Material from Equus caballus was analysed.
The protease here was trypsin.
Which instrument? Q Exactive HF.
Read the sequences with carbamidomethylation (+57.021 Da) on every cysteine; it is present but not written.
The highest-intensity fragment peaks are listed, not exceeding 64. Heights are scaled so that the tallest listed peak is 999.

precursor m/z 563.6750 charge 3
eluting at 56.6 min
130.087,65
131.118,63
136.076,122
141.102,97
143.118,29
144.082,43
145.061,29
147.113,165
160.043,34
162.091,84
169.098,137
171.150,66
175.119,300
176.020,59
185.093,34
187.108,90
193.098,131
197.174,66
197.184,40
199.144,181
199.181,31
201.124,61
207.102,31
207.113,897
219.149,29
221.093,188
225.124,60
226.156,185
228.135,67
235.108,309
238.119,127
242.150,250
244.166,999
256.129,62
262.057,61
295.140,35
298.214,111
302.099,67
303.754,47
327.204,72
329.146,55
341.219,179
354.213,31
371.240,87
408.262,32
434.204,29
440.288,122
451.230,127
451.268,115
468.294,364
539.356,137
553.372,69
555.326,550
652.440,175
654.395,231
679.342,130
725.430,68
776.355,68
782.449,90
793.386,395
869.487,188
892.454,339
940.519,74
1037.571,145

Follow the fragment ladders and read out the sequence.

In neutral form, the 3+ precursor at m/z 563.6750 has a mass of 1688.003 Da.

The y series goes from the C-terminus, and its starting value is water plus a proton (19.018):
y1 175.119: +156.101 = R
y3 371.240: +196.121 = a gap (could be P + V, in either order)
y4 468.294: +97.054 = P
y5 555.326: +87.032 = S
y6 654.395: +99.069 = V
y7 725.430: +71.035 = A
y8 782.449: +57.019 = G
y9 869.487: +87.038 = S
y10 940.519: +71.032 = A
y11 1037.571: +97.052 = P
From the last y ion to the intact peptide (MH+): 651.44 = an open gap

b ladder from the N-terminus, baseline proton = 1.007:
b2 242.150: +241.143 = a gap (could be L/I + Q, in either order)
b3 341.219: +99.069 = V
b4 440.288: +99.069 = V
b5 539.356: +99.068 = V
b6 652.440: +113.084 = L/I

Partial sequence: [241.143 Da]VVVLPASGAVSP[196.121 Da]R. L = Leu or Ile.

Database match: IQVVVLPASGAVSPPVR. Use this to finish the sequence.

- IQ: calculated 241.143, observed 241.143
- PV: calculated 196.121, observed 196.121
The peptide's calculated mass is 1687.998 Da.

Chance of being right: 0.99
Annotated peaks: 555.326: y5+ | 468.294: y4+ | 175.119: y1+ | 242.150: b2+ | 654.395: y6+ | 869.487: y9+ | 341.219: b3+ | 652.440: b6+ | 1037.571: y11+ | 539.356: b5+ | 238.119: PAS-H2O internal | 440.288: b4+ | 451.268: y4-NH3+ | 298.214: VVV internal | 782.449: y8+ | 371.240: y3+ | 940.519: y10+ | 327.204: QVV internal | 725.430: y7+ | 228.135: GAV internal | 256.129: PAS internal | 225.124: b2-NH3+ | 354.213: y3-NH3+